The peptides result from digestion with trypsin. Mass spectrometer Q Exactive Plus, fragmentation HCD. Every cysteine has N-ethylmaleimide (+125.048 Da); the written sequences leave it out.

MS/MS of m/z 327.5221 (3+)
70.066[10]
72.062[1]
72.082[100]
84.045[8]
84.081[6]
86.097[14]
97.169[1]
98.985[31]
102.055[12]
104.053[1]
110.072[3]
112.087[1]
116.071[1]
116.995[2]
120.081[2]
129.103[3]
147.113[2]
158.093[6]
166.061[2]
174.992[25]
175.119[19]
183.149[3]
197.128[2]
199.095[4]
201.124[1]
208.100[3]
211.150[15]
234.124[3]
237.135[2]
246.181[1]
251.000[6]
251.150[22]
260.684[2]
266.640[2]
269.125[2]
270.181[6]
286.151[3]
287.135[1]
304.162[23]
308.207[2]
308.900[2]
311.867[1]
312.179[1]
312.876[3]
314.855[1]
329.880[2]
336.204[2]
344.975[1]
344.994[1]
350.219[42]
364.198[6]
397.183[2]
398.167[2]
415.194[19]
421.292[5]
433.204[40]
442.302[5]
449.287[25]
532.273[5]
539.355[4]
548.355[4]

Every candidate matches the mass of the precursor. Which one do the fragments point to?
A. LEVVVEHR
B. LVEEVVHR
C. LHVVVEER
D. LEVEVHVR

C. Matched b and y ions: 2 for A, 2 for B, 9 for C and 1 for D.

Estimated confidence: 0.99
Matched peaks:
175.12,y1
304.16,y2
433.20,y3
532.27,y4
266.64,y4++
251.15,b2
350.22,b3
449.29,b4
548.36,b5
158.09,y1-NH3
286.15,y2-H2O
287.14,y2-NH3
415.19,y3-H2O
208.10,y3-H2O++
421.29,a4
237.14,int(HV)
336.20,int(HVV)
72.08,imm. V
84.05,imm. E-H2O
86.10,imm. L/I
102.06,imm. E
110.07,imm. H
112.09,imm. R-NH3